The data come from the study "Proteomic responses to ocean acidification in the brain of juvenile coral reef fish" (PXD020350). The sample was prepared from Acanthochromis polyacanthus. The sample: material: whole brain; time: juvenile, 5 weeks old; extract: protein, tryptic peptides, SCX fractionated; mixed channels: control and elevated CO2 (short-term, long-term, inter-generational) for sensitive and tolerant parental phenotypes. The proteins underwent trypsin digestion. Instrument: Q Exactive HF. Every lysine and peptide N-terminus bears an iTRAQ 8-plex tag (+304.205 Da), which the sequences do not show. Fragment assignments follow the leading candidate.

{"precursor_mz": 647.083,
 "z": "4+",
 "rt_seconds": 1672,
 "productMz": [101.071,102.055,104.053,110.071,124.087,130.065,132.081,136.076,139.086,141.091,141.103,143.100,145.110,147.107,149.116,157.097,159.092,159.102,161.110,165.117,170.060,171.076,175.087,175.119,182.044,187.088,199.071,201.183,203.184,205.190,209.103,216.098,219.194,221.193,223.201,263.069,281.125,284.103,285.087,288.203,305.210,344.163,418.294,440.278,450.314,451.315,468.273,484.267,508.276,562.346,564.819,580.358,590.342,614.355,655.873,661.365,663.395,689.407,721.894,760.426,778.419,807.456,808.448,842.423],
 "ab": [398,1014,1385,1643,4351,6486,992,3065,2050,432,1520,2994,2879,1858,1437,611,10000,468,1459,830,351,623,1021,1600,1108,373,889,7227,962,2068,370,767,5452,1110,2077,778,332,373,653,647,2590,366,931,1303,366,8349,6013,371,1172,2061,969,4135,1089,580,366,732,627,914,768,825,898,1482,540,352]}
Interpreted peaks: 102.055 is immonium E | 104.053 is immonium M | 110.071 is immonium H | 136.076 is immonium Y | 159.092 is immonium W | 305.210 is intact tag | 440.278 is a1 | 451.315 is y1 | 468.273 is b1 | 562.346 is y2-H2O | 580.358 is y2 | 614.355 is b8 2+ | 655.873 is b9-H2O 2+ | 663.395 is y3-CH4SO | 721.894 is b10 2+ | 778.419 is y4-CH4SO | 807.456 is b4 | 842.423 is y4
Call: YPIEHGIITNWDDM[+15.9949]EK
ID confidence: 90%
Intensity explained: 41%
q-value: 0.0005
Precursor neutral mass: 2584.303 Da
Order not shown by the fragments: P2-E4, H5-I8, T9-N10, W11-D12, D13-M14